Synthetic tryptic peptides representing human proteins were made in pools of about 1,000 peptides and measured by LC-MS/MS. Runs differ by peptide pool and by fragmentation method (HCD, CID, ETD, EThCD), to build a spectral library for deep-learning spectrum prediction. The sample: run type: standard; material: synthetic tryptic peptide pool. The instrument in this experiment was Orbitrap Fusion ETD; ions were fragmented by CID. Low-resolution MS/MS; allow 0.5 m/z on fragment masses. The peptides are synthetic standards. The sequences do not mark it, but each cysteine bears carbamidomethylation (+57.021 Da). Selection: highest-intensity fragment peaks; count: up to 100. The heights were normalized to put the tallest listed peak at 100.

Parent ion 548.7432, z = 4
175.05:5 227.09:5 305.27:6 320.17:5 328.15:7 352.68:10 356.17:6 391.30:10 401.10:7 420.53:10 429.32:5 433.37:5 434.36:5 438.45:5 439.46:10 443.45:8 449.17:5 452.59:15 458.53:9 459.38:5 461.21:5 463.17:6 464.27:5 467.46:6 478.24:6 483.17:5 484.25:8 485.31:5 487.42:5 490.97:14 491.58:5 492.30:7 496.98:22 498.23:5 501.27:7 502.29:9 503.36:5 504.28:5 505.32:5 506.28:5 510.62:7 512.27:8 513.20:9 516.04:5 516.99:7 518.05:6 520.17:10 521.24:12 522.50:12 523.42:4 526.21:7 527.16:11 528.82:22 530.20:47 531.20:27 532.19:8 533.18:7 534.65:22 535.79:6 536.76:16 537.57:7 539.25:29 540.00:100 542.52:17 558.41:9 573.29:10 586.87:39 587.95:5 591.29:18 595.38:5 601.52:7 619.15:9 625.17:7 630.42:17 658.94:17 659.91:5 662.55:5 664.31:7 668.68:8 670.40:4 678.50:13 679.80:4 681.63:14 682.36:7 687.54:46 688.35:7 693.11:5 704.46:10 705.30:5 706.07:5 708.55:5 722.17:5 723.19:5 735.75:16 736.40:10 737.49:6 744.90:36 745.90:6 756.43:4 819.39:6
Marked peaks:
175.05 → y1
449.17 → y3
558.41 → y9(2+)
586.87 → y10(2+)
630.42 → y11(2+)
658.94 → y12(2+)
687.54 → y13(2+)
744.90 → y14(2+)
320.17 → b3
391.30 → b4
478.24 → b5
591.29 → b6
704.46 → b7
819.39 → b8
539.25 → b12(2+)
573.29 → b6-18
530.20 → b12-18(2+) or y8(2+)
Ranked matches:
1. MGMASLLDGGSGGGDYHHHHR (0.99)
Mods: none | Molecular formula: C90H134N32O29S2 | Calculated mass: 2190.9436 Da | Share of listed intensity explained: 29% | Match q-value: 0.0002 | Precursor neutral mass: 2190.944 Da | Peptide ends: one end was not made by the enzyme